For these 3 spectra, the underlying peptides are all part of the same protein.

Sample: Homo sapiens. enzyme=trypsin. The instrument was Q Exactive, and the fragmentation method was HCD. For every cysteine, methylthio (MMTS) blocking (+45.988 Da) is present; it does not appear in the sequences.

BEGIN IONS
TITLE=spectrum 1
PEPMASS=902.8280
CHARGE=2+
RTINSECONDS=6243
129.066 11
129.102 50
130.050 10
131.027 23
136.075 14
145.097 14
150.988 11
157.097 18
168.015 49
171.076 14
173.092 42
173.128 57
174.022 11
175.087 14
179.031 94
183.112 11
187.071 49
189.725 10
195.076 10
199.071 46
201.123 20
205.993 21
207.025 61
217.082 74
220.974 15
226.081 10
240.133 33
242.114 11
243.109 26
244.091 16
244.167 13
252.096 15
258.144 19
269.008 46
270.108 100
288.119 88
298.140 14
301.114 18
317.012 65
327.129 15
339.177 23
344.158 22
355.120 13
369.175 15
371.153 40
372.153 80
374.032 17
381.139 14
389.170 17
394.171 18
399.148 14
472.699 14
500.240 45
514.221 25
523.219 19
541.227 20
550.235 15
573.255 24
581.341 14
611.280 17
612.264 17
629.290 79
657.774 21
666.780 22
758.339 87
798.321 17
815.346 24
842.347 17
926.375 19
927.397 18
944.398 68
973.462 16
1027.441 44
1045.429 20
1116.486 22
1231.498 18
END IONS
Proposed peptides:
  AGNEKEEGETADTVGCC [0.99]
Assigned peaks:
b2+ 129.066
y1+ 168.015
b3-NH3+ 226.081
int(TVG-H2O) 240.133
b3+ 243.109
int(TVG) 258.144
int(GET-H2O) 270.108
int(GET) 288.119
int(GNE) 301.114
y2+ 317.012
a4+ 344.158
b4-NH3+ 355.120
b4+ 372.153
y3+ 374.032
int(TADT) 389.170
b9++ 472.699
b5+ 500.240
b10-H2O++ 514.221
b10++ 523.219
b11-NH3++ 550.235
b6-H2O+ 611.280
b6-NH3+ 612.264
b6+ 629.290
b13-H2O++ 657.774
b13++ 666.780
b7+ 758.339
b8-NH3+ 798.321
b8+ 815.346
b9-H2O+ 926.375
b9+ 944.398
b10-H2O+ 1027.441
b10+ 1045.429
b11+ 1116.486
b12+ 1231.498

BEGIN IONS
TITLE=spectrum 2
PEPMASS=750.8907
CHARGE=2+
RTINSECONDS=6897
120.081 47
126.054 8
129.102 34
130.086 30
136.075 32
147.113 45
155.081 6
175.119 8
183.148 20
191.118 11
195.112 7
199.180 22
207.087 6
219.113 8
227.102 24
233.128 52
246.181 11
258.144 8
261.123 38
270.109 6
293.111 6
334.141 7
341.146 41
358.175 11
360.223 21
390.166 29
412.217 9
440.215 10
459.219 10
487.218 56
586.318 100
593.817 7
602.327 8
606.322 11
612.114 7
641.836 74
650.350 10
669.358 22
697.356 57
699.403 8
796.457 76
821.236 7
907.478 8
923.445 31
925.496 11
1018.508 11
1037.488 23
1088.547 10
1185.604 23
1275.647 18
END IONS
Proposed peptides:
  FAPPYEPLPENVK [0.99]
Assigned peaks:
immonium F 120.081
y1-H2O+ 129.102
y1-NH3+ 130.086
immonium Y 136.075
y1+ 147.113
a2+ 191.118
int(PP) 195.112
b2+ 219.113
int(EP) 227.102
int(PY-CO) 233.128
y2+ 246.181
int(PY) 261.123
int(YE) 293.111
int(PEN) 341.146
int(PPY) 358.175
y3+ 360.223
int(PYE) 390.166
int(PENV) 440.215
int(PPYE) 487.218
y5+ 586.318
y11++ 641.836
int(PLPENV) 650.350
int(PPYEPL) 697.356
y6+ 699.403
y7+ 796.457
y8-H2O+ 907.478
y8+ 925.496
y10+ 1185.604

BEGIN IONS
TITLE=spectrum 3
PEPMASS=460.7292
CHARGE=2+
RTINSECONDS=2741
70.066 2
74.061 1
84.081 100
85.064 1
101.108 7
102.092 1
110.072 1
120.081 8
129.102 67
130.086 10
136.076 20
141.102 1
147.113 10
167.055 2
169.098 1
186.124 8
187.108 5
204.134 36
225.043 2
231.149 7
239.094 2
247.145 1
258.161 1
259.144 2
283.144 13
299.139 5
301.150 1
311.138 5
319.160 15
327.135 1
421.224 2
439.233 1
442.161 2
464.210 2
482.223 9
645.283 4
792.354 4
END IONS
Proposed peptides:
  KFYYDGK [0.99]
Assigned peaks:
immonium K-NH3 84.081
a1+ 101.108
immonium F 120.081
y1-H2O+ 129.102
y1-NH3+ 130.086
immonium Y 136.076
y1+ 147.113
y2-H2O+ 186.124
y2-NH3+ 187.108
y2+ 204.134
b2-H2O+ 258.161
b2-NH3+ 259.144
y3-H2O+ 301.150
y3+ 319.160
b3-H2O+ 421.224
b3+ 439.233
int(YYD) 442.161
y4-H2O+ 464.210
y4+ 482.223
y5+ 645.283
y6+ 792.354

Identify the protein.
DNA topoisomerase 1 (TOP1, P11387).

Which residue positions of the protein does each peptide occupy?
FAPPYEPLPENVK (227-239), KFYYDGK (239-245), AGNEKEEGETADTVGCC (489-505).

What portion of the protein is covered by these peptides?
Covered: 36 of 765 residues = 5%.